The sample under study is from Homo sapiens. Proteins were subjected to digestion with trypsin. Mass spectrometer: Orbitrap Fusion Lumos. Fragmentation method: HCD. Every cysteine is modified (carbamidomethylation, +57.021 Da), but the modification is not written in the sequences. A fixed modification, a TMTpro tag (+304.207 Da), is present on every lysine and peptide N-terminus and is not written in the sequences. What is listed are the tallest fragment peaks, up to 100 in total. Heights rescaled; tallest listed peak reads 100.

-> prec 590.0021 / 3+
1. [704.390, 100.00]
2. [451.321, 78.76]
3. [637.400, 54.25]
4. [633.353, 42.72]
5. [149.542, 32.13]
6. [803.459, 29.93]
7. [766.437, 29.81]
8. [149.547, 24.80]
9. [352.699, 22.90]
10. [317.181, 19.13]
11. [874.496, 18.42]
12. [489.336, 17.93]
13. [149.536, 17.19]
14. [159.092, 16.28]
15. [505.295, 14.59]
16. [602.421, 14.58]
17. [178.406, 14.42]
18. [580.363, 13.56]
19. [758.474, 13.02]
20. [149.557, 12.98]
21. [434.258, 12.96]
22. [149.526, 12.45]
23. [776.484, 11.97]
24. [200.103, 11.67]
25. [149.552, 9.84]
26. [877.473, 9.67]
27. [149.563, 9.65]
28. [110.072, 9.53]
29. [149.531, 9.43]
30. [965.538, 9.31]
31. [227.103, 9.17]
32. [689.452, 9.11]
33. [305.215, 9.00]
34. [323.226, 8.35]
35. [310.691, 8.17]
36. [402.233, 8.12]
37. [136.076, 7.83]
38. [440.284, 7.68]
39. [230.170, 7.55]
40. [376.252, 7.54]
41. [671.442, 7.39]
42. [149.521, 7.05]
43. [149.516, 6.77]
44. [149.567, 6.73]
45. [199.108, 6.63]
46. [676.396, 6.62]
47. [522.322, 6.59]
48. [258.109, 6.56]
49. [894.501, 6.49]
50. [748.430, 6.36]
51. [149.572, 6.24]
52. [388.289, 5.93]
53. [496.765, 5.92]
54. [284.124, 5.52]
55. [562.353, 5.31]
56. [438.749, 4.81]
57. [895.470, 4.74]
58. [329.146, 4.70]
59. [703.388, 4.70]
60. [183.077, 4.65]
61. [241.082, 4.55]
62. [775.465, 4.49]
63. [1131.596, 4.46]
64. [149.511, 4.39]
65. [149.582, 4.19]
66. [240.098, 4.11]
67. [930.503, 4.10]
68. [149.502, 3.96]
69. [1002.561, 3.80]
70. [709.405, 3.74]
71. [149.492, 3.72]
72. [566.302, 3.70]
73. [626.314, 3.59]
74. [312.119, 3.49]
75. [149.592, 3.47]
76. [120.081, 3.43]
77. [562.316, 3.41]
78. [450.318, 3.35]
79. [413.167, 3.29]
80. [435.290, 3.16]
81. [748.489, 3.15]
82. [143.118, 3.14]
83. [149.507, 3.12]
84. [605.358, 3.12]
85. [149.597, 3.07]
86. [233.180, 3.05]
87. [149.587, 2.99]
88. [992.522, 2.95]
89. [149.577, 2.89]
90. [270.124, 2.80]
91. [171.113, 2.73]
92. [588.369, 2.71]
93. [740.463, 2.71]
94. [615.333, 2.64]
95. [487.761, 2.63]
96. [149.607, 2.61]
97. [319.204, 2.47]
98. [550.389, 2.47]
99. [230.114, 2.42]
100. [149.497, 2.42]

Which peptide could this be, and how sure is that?
1. EAQAVAQEWK (0.99)

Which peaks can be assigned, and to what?
internal AV-CO at 143.12 | imm. W at 159.09 | internal AV at 171.11 | internal AQ at 200.10 | internal QE-CO at 230.11 | internal QE-H2O at 240.10 | internal QE at 258.11 | cleaved tag at 305.22 | y2-NH3++ at 310.69 | y2++ at 319.20 | internal AQE at 329.15 | b1 at 434.26 | y4-H2O++ at 438.75 | y1 at 451.32 | b2 at 505.30 | a3 at 605.36 | b3 at 633.35 | y2 at 637.40 | a4 at 676.40 | b4 at 704.39 | y3-H2O at 748.43 | y3 at 766.44 | a5 at 775.47 | b5 at 803.46 | b6 at 874.50 | y4-NH3 at 877.47 | y4 at 894.50 | y5 at 965.54 | b7 at 1002.56 | b8 at 1131.60

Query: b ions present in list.
b1, b2, b3, b4, b5, b6, b7 and b8.